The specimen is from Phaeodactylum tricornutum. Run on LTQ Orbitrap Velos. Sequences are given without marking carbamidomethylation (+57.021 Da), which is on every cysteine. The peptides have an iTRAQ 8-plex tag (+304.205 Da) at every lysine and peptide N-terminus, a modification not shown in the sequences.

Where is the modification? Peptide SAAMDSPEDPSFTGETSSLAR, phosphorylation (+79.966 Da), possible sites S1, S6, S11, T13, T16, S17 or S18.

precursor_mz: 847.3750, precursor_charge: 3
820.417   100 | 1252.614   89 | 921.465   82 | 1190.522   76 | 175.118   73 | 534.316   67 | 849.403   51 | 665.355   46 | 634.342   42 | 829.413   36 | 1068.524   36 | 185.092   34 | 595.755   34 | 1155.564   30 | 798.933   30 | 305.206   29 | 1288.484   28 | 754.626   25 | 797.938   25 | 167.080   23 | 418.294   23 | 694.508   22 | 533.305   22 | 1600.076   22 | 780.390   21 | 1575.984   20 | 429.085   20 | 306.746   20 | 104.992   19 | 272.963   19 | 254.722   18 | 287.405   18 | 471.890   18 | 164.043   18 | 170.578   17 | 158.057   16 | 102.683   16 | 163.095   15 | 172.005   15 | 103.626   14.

When tested against b(3)+ at 534.316, b(4)+ at 665.355 and b(5)+ at 780.390, the placement at S6 holds and the placement at S1 does not. A modification at S6 accounts for y(11)+ at 1155.564, y(12)+ at 1252.614 and b(9)+ at 1288.484, whereas one at S11 does not. y(9)+ at 921.465, y(10)+ at 1068.524 and y(12)+ at 1252.614 can be explained by S6 but not by T13. The site is S6: SAAMDS[+79.9663]PEDPSFTGETSSLAR.

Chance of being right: 99%
Ion assignments:
175.12	y(1)+
533.31	y(5)+
634.34	y(6)+
820.42	y(8)+
921.47	y(9)+
1068.52	y(10)+
1155.56	y(11)+
1252.61	y(12)+
534.32	b(3)+
665.36	b(4)+
780.39	b(5)+
1288.48	b(9)+
849.40	b(6)-H3PO4+
1190.52	b(9)-H3PO4+
167.08	int(PS-H2O)
185.09	int(PS)
305.21	intact tag